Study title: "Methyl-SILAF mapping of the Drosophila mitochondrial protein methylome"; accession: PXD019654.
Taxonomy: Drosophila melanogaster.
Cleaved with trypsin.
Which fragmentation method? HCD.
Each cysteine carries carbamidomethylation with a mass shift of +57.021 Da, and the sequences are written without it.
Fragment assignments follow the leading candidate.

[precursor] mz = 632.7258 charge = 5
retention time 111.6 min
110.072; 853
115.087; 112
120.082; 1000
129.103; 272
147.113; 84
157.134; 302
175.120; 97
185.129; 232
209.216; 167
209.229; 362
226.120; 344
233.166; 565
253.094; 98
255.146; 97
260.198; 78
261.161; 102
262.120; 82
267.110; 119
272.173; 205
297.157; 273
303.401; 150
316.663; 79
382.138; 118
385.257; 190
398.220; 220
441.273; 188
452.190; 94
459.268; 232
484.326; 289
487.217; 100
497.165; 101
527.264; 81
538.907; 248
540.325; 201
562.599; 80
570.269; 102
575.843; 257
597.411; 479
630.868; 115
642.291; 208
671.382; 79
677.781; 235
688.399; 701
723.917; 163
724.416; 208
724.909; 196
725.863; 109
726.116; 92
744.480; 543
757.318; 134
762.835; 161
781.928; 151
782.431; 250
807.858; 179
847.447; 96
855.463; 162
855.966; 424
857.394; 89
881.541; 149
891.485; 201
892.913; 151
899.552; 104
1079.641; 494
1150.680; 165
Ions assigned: 110.072: H immonium, 120.082: F immonium, 175.120: y1, 226.120: int. PQ, 233.166: a2, 253.094: int. HD, 255.146: y2-NH3, 261.161: b2, 267.110: int. HE, 272.173: y2, 297.157: int. APQ, 382.138: int. HED, 385.257: y3, 398.220: b3, 441.273: y7++, 459.268: y12+++, 484.326: y4, 497.165: int. HEDD, 527.264: b4, 538.907: b13+++, 540.325: y9++, 575.843: y10++, 597.411: y5, 630.868: y11-H2O++, 642.291: b5, 688.399: y12++, 723.917: y13++, 724.416: y13++ M+1, 744.480: y6, 757.318: b6, 807.858: b13++, 857.394: b14++, 881.541: y7, 892.913: b15++, 1079.641: y9, 1150.680: y10
Ranking:
1. FIHEDDKCVAFHDVAPQAPTHFLVIPR 0.99
Mods: only the fixed ones; Calculated monoisotopic mass: 3158.5760 Da; Precursor error: +5.2 ppm; Matched intensity: 68%; Backbone bonds with an ion: 17 of 26; Protein match: Histidine triad nucleotide binding protein 1, isoform A (HINT1, Q8STA5); Order taken from the database: F1-I2, K7-D13, P16-Q17, P19-T20